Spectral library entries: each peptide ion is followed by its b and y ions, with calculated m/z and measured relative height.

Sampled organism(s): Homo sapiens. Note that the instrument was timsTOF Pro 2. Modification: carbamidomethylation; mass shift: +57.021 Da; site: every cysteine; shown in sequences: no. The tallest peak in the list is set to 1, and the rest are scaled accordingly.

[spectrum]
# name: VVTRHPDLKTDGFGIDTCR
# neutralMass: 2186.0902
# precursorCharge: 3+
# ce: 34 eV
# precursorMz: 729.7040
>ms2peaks
436.197: 0.35 "y3"; 456.293: 0.11 "b4"
459.761: 0.60 "b8^2"; 523.809: 0.92 "b9^2"
551.224: 0.51 "y4"; 571.251: 0.55 "y10^2"
574.333: 1.00 "b10^2"; 593.352: 0.40 "b5"
631.846: 0.55 "b11^2"; 660.357: 0.29 "b12^2"
664.308: 0.22 "y5"; 691.840: 0.48 "y12^2"
721.330: 0.43 "y6"; 733.891: 0.53 "b13^2"
797.880: 0.36 "y14^2"; 805.432: 0.42 "b7"
818.944: 0.25 "b15^2"; 866.410: 0.54 "y15^2"
868.398: 0.37 "y7"; 876.457: 0.34 "b16^2"
918.516: 0.25 "b8"; 925.420: 0.41 "y8"
994.984: 0.51 "y17^2"; 1040.447: 0.32 "y9"
1044.518: 0.40 "y18^2"; 1141.494: 0.33 "y10"
1147.658: 0.23 "b10"; 1382.673: 0.28 "y12"

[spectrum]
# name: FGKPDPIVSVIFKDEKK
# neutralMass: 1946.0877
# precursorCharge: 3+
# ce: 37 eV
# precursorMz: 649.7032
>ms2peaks
273.140: 0.97 "b5^2"; 321.666: 0.87 "b6^2"
324.190: 0.63 "y5^2"; 333.192: 0.62 "b3"
378.208: 0.74 "b7^2"; 404.250: 1.00 "y3"
454.266: 0.41 "y7^2"; 503.800: 0.60 "y8^2"
519.277: 0.59 "y4"; 545.272: 0.20 "b5"
642.325: 0.35 "b6"; 647.372: 0.68 "y5"
650.869: 0.46 "b12^2"; 701.919: 0.69 "y12^2"
755.409: 0.62 "b7"; 759.432: 0.08 "y13^2"
772.430: 0.61 "b14^2"; 794.441: 0.41 "y6"
807.959: 0.88 "y14^2"; 836.951: 0.74 "b15^2"
854.477: 0.53 "b8"; 907.525: 0.51 "y7"
941.509: 0.61 "b9"; 1006.593: 0.45 "y8"
1040.578: 0.23 "b10"; 1093.625: 0.47 "y9"
1192.694: 0.54 "y10"; 1402.830: 0.44 "y12"

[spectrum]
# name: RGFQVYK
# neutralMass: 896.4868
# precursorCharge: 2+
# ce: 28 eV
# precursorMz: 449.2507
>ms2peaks
310.176: 0.38 "y2"; 361.198: 0.55 "b3"
489.257: 1.00 "b4"; 588.325: 0.84 "b5"
684.372: 0.54 "y5"; 741.393: 0.57 "y6"
751.389: 0.45 "b6"

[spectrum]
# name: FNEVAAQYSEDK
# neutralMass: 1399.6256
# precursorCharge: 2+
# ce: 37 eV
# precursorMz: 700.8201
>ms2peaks
262.119: 0.28 "b2"; 262.140: 0.20 "y2"
391.161: 0.56 "b3"; 391.182: 0.20 "y3"
478.214: 0.19 "y4"; 490.230: 0.48 "b4"
561.267: 0.26 "b5"; 632.304: 0.32 "b6"
641.278: 0.34 "y5"; 760.362: 0.06 "b7"
769.336: 0.32 "y6"; 840.373: 0.84 "y7"
911.411: 1.00 "y8"; 923.426: 0.34 "b8"
1010.458: 0.16 "b9"; 1010.479: 0.23 "y9"
1139.500: 0.32 "b10"; 1139.521: 0.34 "y10"
1253.564: 0.16 "y11"; 1254.527: 0.22 "b11"

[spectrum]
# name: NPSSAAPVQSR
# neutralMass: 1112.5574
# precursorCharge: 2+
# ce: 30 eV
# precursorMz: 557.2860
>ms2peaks
586.331: 0.68 "y5"; 657.368: 0.88 "y6"
728.405: 0.75 "y7"; 815.437: 0.66 "y8"
902.469: 1.00 "y9"; 999.522: 0.61 "y10"

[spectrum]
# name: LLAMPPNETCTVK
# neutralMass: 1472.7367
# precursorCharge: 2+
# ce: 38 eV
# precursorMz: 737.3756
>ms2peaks
298.213: 0.21 "b3"; 507.260: 0.27 "y4"
737.350: 0.33 "y6"; 737.401: 1.00 "b7"
948.445: 0.18 "y8"; 1045.498: 0.18 "y9"
1176.539: 0.20 "y10"

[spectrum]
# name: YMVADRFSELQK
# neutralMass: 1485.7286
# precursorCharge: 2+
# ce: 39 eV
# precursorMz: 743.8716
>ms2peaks
275.171: 0.45 "y2"; 295.111: 0.82 "b2"
388.255: 1.00 "y3"; 394.180: 0.45 "b3"
517.298: 0.77 "y4"; 580.244: 0.65 "b5"
604.330: 0.62 "y5"; 736.345: 0.96 "b6"
883.413: 0.50 "b7"; 907.500: 0.86 "y7"
970.445: 0.48 "b8"; 1022.527: 0.43 "y8"
1093.564: 0.56 "y9"; 1099.488: 0.63 "b9"
1192.632: 0.67 "y10"; 1212.572: 0.70 "b10"
1323.673: 0.17 "y11"; 1340.630: 0.57 "b11"